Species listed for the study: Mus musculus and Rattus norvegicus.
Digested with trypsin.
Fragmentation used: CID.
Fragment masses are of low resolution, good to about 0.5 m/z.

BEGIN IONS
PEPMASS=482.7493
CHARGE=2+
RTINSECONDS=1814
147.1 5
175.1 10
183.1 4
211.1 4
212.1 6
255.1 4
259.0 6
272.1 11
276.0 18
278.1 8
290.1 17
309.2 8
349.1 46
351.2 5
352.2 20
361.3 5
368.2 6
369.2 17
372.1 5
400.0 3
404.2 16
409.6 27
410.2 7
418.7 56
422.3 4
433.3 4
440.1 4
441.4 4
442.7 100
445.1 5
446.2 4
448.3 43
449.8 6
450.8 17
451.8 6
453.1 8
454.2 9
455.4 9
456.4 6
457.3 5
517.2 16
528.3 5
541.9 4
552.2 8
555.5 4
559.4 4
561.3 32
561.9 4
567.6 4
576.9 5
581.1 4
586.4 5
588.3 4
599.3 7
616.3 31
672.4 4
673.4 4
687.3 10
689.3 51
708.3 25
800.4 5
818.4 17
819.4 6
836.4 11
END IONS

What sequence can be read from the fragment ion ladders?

With m/z 482.7493 and charge 2+, the precursor has a neutral mass of 963.484 Da.

y ions in order from the C-terminus, measured from water plus a proton (19.018):
y1 147.1: +128.1 = K/Q
y2 278.1: +131.0 = M
y3 349.1: +71.0 = A
y4 448.3: +99.2 = V
y5 561.3: +113.0 = L/I
y6 708.3: +147.0 = tentatively F, or M(+15.99)
y7 836.4: +128.1 = K/Q
Between the last y ion and the whole peptide (MH+): 128.1 = maybe K/Q, or A + G; order not shown

The b ions, taken from the N-terminus, build up from a proton (1.007):
b ion 404.2: +403.2 = unidentified residues
b ion 517.2: +113.0 = L/I
b ion 616.3: +99.1 = V
b ion 687.3: +71.0 = A
b ion 818.4: +131.1 = M
Mass difference, last b ion to MH+ minus H2O: 128.1 = K/Q

Partial sequence: {128.1}(K/Q){147.0}LVAM(K/Q). L = Leu or Ile.

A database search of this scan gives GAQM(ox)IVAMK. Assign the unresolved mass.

- GA: calculated 128.059, observed 128.1
- M(ox): calculated 147.035, observed 147.0
Calculated mass 963.488 Da; observed 963.484 Da.

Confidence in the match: 99%
Identified fragments: y1 = 147.1 | y2 = 278.1 | y3 = 349.1 | y4 = 448.3 | y5 = 561.3 | y6 = 708.3 | y7 = 836.4 | y7^2 = 418.7 | y8^2 = 454.2 | b4 = 404.2 | b5 = 517.2 | b6 = 616.3 | b7 = 687.3 | b8 = 818.4 | b6-NH3 = 599.3 | b8-H2O = 800.4